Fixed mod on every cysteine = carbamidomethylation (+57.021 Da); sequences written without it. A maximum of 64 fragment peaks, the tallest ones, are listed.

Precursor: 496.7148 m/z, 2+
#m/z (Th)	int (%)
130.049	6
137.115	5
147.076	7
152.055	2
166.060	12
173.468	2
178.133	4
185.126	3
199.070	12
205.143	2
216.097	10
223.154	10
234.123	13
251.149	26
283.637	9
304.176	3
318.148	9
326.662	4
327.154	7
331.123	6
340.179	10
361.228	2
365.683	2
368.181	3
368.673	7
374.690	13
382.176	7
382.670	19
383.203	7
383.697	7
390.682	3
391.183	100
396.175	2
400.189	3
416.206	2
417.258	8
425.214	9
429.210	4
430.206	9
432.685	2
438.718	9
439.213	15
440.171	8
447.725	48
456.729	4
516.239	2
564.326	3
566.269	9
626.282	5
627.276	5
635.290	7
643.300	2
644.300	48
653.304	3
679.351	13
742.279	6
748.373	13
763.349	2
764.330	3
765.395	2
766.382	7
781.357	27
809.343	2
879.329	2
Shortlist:
1. LHR[Label:13C(6)15N(4)]FDS[Phospho]Q (0.99)
Bonds covered: 6 of 6
Protein: Rhomboid-related protein 4 (RHBDD1, Q8TEB9)
Neutral mass: 991.415 Da
Peak labels: 147.076 y1 | 742.279 y5 | 879.329 y6 | 440.171 y6++ | 251.149 b2 | 417.258 b3 | 564.326 b4 | 679.351 b5 | 340.179 b5++ | 130.049 y1-NH3 | 216.097 y2-H3PO4 | 331.123 y3-H3PO4 | 644.300 y5-H3PO4 | 781.357 y6-H3PO4 | 391.183 y6-H3PO4++ | 748.373 b6-H3PO4 | 374.690 b6-H3PO4++ | 223.154 a2 | 447.725 p-H3PO4++ | 304.176 int. HR[Label:13C(6)15N(4)] | 429.210 int. R[Label:13C(6)15N(4)]FD | 566.269 int. HR[Label:13C(6)15N(4)]FD

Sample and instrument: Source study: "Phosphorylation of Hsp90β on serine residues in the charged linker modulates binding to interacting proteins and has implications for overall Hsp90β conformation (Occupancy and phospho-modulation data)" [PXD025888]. Sampled organism(s): Homo sapiens. Instrument: Orbitrap Fusion.